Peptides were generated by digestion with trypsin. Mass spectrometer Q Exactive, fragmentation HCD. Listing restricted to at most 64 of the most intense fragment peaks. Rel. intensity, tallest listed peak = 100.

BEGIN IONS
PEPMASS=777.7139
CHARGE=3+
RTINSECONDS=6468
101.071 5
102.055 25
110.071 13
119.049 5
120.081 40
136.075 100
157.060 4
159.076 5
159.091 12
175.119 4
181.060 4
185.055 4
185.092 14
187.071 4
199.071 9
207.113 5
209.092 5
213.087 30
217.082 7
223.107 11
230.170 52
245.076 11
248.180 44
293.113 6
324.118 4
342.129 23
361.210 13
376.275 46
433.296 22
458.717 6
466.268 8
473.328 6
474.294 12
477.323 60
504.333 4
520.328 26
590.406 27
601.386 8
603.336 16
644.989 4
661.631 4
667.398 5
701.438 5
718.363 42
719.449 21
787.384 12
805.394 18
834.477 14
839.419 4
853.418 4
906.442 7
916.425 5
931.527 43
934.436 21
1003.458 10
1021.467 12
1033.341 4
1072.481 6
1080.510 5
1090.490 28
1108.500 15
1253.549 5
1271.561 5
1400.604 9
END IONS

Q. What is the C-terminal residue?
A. The residue is lysine (K).

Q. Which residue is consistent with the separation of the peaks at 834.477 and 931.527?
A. The observed gap, 97.050, agrees with the residue mass of proline (P), 97.053.

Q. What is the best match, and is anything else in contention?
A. (tmt)-MLEDSESSYEPDELTK(tmt) [99%]

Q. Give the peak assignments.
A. 102.055: Imm-E, 136.075: Imm-Y, 185.092: internal PD-CO, 199.071: internal SE-H2O, 213.087: internal PD, 217.082: internal SE, 230.170: intact tag, 245.076: internal ED, 293.113: internal YE, 324.118: internal EPD-H2O, 342.129: internal EPD, 361.210: b1, 376.275: y1, 466.268: y6++, 474.294: b2, 477.323: y2, 590.406: y3, 603.336: b3, 701.438: y4-H2O, 718.363: b4, 719.449: y4, 787.384: b5-H2O, 805.394: b5, 834.477: y5, 906.442: a6, 916.425: b6-H2O, 931.527: y6, 934.436: b6, 1003.458: b7-H2O, 1021.467: b7, 1080.510: a8, 1090.490: b8-H2O, 1108.500: b8, 1253.549: b9-H2O, 1271.561: b9, 1400.604: b10

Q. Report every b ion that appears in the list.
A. b1, b2, b3, b4, b5, b6, b7, b8, b9 and b10.

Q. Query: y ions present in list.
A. y1, y2, y3, y4, y5 and y6.

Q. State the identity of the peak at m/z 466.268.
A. At m/z 466.268 the ion is y6++, which denotes the last 6 residues (PDELTK), charge 2+.

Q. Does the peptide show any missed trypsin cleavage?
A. It has none.